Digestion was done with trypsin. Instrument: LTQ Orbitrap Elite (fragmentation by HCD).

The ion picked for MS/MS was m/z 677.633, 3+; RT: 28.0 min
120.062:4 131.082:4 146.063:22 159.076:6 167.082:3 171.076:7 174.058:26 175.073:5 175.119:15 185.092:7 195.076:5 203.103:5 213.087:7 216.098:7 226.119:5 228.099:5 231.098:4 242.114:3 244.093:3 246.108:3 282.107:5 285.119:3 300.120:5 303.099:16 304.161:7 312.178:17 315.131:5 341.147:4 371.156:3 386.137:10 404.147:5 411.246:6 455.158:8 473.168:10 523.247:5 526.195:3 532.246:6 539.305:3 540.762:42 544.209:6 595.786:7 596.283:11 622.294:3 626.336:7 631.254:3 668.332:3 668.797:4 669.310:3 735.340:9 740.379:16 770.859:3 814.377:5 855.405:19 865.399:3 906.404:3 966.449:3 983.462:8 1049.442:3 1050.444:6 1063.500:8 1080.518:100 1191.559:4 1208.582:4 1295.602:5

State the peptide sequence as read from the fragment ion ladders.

Since the precursor at m/z 677.633 has charge 3+, its neutral mass is 2029.877 Da.

y ladder, starting at 19.018 for water plus a proton, read from the C-terminus:
y1 175.119: +156.101 = R
y2 312.178: +137.059 = H
y3 411.246: +99.068 = V
y4 539.305: +128.059 = Q
y5 626.336: +87.031 = S
y6 740.379: +114.043 = N
y7 855.405: +115.026 = D
y8 983.462: +128.057 = Q
y9 1080.518: +97.056 = P
y10 1208.582: +128.064 = Q
y11 1295.602: +87.020 = S
From the end of the y ladder to the whole peptide (MH+): 735.28 = an unassigned stretch

Reading from the N-terminal end, the b series starts at a proton (1.007):
b1 174.058: +173.051 = M with the terminal +42.01
b2 303.099: +129.041 = E
b3 404.147: +101.048 = T

Joining the ladders at b 404.147 and y 1295.602: 332.14 = an unassigned stretch

So far the sequence reads (+42.01)-MET[332.14 Da]SQPQDNSQVHR, with masses in place of the unread parts.

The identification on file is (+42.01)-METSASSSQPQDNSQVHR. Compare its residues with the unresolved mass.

SASS weighs 332.133, for the gap of 332.14.
Whole peptide: calculated 2029.876 Da, measured 2029.877.

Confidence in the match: 0.99
Labelled peaks:
internal-SA-CO 131.082
a(1) 146.063
internal-SA 159.076
b(1) 174.058
y(1) 175.119
internal-ET-CO 203.103
internal-ET-H2O 213.087
internal-SQ 216.098
internal-QP 226.119
internal-SAS-H2O 228.099
internal-ET 231.098
internal-QD 244.093
internal-SAS 246.108
b(2) 303.099
y(2) 312.178
internal-PQD 341.147
b(3)-H2O 386.137
b(3) 404.147
y(3) 411.246
b(4)-H2O 473.168
y(9)-NH3^2 532.246
y(4) 539.305
y(9)^2 540.762
b(5)-H2O 544.209
y(10)-H2O^2 595.786
y(10)-NH3^2 596.283
y(5) 626.336
y(13)^2 735.340
y(6) 740.379
y(14)^2 770.859
y(15)^2 814.377
y(7) 855.405
y(8) 983.462
y(9)-NH3 1063.500
y(9) 1080.518
y(10)-NH3 1191.559
y(10) 1208.582
y(11) 1295.602